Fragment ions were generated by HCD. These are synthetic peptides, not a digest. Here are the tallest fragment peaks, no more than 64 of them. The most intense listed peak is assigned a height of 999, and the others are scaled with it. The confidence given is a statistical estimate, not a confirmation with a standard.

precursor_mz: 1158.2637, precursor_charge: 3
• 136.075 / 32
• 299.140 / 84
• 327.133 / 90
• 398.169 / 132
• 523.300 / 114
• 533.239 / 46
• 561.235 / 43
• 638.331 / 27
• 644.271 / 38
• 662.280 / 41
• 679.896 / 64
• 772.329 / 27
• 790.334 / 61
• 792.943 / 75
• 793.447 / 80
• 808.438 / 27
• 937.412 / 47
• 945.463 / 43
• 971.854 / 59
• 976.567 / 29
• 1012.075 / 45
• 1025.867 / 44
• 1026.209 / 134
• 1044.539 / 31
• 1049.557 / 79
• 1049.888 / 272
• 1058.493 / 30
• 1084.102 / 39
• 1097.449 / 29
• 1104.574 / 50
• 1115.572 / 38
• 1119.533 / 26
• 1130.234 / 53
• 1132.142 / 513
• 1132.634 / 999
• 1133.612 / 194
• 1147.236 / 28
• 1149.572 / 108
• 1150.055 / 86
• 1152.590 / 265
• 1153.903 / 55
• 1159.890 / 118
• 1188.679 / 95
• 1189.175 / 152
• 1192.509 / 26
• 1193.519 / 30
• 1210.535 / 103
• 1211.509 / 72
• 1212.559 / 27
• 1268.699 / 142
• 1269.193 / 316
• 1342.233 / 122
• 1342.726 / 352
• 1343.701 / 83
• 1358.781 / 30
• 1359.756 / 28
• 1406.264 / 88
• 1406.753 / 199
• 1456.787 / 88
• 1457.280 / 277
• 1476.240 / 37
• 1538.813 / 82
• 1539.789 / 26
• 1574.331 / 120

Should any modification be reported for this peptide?
Yes, it has carbamidomethylation on C8.

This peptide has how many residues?
Peptide length = 30 residues.

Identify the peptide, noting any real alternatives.
1) YYAYTQFC[Carbamidomethyl]LPGSARPIPEPLVQLAVDKGYR (prob. 0.99)

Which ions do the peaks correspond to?
523.300 (y4), 638.331 (y5), 808.438 (y7), 1049.557 (y9), 1358.781 (y12), 679.896 (y12²⁺), 792.943 (y14²⁺), 1132.142 (y21²⁺), 1188.679 (y22²⁺), 1268.699 (y23²⁺), 1342.233 (y24²⁺), 1406.264 (y25²⁺), 1456.787 (y26²⁺), 327.133 (b2), 398.169 (b3), 561.235 (b4), 662.280 (b5), 790.334 (b6), 937.412 (b7), 1097.449 (b8), 1210.535 (b9), 1539.789 (b27²⁺), 644.271 (b5-H2O), 772.329 (b6-H2O), 1192.509 (b9-H2O), 1193.519 (b9-NH3), 299.140 (a2), 533.239 (a4), 1152.590 (precursor-NH3³⁺), 136.075 (imm(Y)), 793.447 (y14²⁺+i), 1132.634 (y21²⁺+i), 1189.175 (y22²⁺+i), 1269.193 (y23²⁺+i), 1342.726 (y24²⁺+i), 1457.280 (y26²⁺+i)

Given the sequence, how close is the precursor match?
Error in ppm: +1.2 (calculated m/z 1158.2623).

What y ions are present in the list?
y4, y5, y7, y9, y12, y14, y21, y22, y23, y24, y25 and y26.